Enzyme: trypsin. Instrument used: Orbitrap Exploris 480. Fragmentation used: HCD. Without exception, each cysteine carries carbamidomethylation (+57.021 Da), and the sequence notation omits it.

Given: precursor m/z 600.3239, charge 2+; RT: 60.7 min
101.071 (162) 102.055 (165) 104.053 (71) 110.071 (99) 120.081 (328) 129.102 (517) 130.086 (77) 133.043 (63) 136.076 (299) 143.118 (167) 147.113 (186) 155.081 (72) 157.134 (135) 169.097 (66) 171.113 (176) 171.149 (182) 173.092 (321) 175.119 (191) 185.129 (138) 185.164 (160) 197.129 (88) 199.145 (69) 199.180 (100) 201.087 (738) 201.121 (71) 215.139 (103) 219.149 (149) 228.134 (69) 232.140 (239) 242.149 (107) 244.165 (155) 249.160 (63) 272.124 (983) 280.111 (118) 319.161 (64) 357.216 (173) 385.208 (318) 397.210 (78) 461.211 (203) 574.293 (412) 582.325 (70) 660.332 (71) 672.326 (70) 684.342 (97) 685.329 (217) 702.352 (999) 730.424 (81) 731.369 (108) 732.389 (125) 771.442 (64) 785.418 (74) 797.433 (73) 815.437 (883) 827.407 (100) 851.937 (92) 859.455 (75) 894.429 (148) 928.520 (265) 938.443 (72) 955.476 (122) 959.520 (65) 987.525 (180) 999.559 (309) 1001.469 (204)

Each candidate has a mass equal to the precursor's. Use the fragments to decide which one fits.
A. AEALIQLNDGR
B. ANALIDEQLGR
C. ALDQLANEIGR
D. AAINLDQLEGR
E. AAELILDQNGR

A: AEALIQLNDGR.

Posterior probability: 99%
Interpreted peaks: imm(Q) = 101.071, imm(E) = 102.055, internal-AL-CO = 157.134, a(2) = 173.092, y(1) = 175.119, internal-AL = 185.129, b(2) = 201.087, internal-LN = 228.134, y(2) = 232.140, internal-IQ = 242.149, b(3) = 272.124, a(4) = 357.216, b(4) = 385.208, y(4) = 461.211, y(5) = 574.293, y(6)-H2O = 684.342, y(6)-NH3 = 685.329, y(6) = 702.352, y(7)-H2O = 797.433, y(7) = 815.437, y(8) = 928.520, y(9) = 999.559